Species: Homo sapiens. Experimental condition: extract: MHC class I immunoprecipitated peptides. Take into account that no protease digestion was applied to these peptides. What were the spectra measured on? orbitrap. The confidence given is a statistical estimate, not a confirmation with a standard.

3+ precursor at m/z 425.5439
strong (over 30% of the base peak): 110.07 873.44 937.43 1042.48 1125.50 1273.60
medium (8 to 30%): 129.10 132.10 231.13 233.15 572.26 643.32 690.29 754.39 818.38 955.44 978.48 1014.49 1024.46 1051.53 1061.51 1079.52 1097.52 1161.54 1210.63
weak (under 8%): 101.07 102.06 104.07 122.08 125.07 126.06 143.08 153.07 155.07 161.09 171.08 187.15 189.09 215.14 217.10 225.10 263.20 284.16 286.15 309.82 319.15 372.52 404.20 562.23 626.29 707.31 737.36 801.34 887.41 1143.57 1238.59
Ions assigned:
132.10  y1 +I
233.15  y2 +T
286.15  b2 +RE
217.10  b3(2+) +M[+15.9949]
562.23  b4 +E
690.29  b5 +Q
818.38  b6 +K
955.44  b7 +H
1042.48  b8 +S
572.26  b9(2+) +T
215.14  y2-18
626.29  b5-64
754.39  b6-64
937.43  b7-18
978.48  b8-64
1024.46  b8-18
1079.52  b9-64
1125.50  b9-18
161.09  internal ST-28
171.08  internal ST-18
189.09  internal ST
225.10  internal HS
101.07  imm. Q
102.06  imm. E
110.07  imm. H
Sequences that fit: {"REM[+15.9949]EQKHSTI": 0.99}
Mods: oxidation on M3; Molecular formula: C51H87N17O19S; Theoretical neutral mass: 1273.6085 Da; Precursor mass error: +1.1 ppm; Matched intensity: 54%; Bond coverage: 8 of 9; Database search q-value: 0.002